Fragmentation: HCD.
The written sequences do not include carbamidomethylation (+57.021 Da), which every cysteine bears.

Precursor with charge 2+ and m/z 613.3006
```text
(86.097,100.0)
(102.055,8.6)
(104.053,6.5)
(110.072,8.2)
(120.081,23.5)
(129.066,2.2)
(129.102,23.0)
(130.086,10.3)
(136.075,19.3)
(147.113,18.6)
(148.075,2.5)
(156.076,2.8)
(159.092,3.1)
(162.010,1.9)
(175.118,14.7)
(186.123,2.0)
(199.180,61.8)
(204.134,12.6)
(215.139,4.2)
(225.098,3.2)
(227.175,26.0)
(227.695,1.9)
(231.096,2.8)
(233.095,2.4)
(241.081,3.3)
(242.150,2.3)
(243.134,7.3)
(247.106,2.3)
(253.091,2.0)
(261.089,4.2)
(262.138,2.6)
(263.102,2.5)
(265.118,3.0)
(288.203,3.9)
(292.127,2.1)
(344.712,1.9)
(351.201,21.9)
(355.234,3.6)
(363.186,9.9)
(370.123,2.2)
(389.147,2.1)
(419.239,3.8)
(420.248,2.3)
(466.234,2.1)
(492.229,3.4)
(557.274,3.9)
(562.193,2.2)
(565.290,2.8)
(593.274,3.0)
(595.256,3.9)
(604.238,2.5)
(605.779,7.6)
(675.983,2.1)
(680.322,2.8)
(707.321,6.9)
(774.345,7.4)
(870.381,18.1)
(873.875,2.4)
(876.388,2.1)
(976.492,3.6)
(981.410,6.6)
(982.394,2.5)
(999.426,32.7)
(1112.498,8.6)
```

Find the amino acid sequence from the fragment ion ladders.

Precursor record: m/z 613.3006 | charge 2+ | neutral mass 1224.587 Da.

y ions read from the C-terminal end; the starting point is water plus a proton (19.018):
y1 147.113: +128.095 = K
y2 262.138: +115.025 = D
y3 363.186: +101.048 = T
y4 492.229: +129.043 = E
y5 593.274: +101.045 = T
y6 707.321: +114.047 = N
y7 870.381: +163.060 = Y
y8 999.426: +129.045 = E
y9 1112.498: +113.072 = L/I
Step from the last y ion to MH+: 113.10 = L/I

The sequence assigned to this spectrum is ILEYNTETDK, and its computed mass is 1224.587 Da. The ladders do not distinguish L from I.

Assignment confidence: high
Ion assignments:
ion	m/z
y1	147.113
y2	262.138
y3	363.186
y4	492.229
y5	593.274
y6	707.321
y7	870.381
y8	999.426
y9	1112.498
b2	227.175
y1-H2O	129.102
y1-NH3	130.086
y8-H2O	981.410
y8-NH3	982.394
a2	199.180
int LE-CO	215.139
int TE	231.096
int LE	243.134
immonium L/I	86.097
immonium E	102.055
immonium Y	136.075